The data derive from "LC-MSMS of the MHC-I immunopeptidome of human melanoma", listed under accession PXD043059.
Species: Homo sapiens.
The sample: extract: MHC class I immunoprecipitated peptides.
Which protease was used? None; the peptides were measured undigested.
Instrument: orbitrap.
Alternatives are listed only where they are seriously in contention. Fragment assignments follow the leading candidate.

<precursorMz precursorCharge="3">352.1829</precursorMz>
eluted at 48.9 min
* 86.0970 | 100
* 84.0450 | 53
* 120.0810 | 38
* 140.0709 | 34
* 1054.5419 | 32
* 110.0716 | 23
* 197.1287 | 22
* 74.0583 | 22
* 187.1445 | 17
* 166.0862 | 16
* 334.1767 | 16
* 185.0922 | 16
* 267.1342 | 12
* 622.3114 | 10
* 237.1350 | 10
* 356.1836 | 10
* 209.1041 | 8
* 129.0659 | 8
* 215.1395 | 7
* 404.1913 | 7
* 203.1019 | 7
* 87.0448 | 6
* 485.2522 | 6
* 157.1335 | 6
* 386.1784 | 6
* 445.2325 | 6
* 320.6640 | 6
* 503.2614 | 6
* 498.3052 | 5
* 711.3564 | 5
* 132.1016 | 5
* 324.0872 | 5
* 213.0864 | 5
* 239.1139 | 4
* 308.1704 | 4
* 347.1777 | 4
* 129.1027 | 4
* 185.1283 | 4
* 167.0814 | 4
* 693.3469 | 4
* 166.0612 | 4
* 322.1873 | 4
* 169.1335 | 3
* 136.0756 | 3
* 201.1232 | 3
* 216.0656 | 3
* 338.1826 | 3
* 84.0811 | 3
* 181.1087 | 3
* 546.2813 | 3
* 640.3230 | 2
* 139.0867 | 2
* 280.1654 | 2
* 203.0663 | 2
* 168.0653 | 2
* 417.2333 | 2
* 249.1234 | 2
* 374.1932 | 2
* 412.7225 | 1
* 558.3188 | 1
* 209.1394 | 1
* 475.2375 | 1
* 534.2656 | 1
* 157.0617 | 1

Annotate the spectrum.
- Imm-E-H2O, 84.0450
- Imm-L/I, 86.0970
- Imm-H, 110.0716
- Imm-F, 120.0810
- internal LA-CO, 157.1335
- y1, 166.0862
- internal AH-CO, 181.1087
- internal LA, 185.1283
- internal TL-CO, 187.1445
- internal TL-H2O, 197.1287
- a2, 203.1019
- internal AH, 209.1041
- internal HV-CO, 209.1394
- b2-H2O, 213.0864
- internal TL, 215.1395
- internal HV, 237.1350
- internal HT, 239.1139
- y2-H2O, 249.1234
- y2, 267.1342
- internal AHV, 308.1704
- y5^2+, 320.6640
- internal LAH, 322.1873
- internal VHT, 338.1826
- y6-H2O^2+, 347.1777
- y6^2+, 356.1836
- internal HVH, 374.1932
- y3-H2O, 386.1784
- y3, 404.1913
- y7^2+, 412.7225
- b8^2+, 445.2325
- y4-H2O, 485.2522
- y4, 503.2614
- b5-H2O, 534.2656
- y5-H2O, 622.3114
- y5, 640.3230
- y6-H2O, 693.3469
- y6, 711.3564

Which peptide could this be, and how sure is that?
ETLAHVHTF
Estimated probability: 99%
Alternative assignments: none

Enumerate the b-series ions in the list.
b8.

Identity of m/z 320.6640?
Ion: y5^2+. m/z: 320.6640. Corresponds to the last 5 residues (HVHTF), charge 2+.

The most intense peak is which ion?
m/z 86.0970 is labelled Imm-L/I, which refers to the immonium ion of leucine or isoleucine.

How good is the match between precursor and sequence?
Calculated m/z: 352.1821; error: +2.4 ppm.